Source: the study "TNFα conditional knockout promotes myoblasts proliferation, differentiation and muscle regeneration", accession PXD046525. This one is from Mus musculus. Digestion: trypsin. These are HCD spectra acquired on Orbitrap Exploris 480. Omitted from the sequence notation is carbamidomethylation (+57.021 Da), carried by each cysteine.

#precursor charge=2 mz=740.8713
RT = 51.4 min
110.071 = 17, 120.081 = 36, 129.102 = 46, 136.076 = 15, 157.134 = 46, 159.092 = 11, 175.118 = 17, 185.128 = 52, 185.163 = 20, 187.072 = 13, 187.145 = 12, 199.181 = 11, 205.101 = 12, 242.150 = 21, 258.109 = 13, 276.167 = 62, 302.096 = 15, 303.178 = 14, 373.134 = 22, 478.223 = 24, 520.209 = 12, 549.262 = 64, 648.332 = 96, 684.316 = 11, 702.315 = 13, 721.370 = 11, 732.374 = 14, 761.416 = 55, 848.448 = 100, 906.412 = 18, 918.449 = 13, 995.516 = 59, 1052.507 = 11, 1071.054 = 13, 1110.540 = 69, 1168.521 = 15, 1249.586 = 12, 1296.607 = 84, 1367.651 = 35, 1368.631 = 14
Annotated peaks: 175.118 (y1), 276.167 (y2), 478.223 (y4), 549.262 (y5), 648.332 (y6), 761.416 (y7), 848.448 (y8), 995.516 (y9), 1110.540 (y10), 1296.607 (y12), 1367.651 (y13), 185.128 (b2), 242.150 (b3), 702.315 (b7-H2O), 157.134 (a2), 187.072 (int(GE)), 258.109 (int(AGE)), 302.096 (int(GED)), 373.134 (int(AGED)), 120.081 (immonium F)
First choice: IAGEDFSIVASDTR
How sure: confident
Formula: C63H101N17O24 | Cleavages seen: 12 of 13 | From protein: Proteasome subunit beta type-1 (Psmb1, O09061) | Position in protein: 42-55 | Peptide ends: one end was not made by the enzyme | Residues whose order the peaks leave open: S11-D12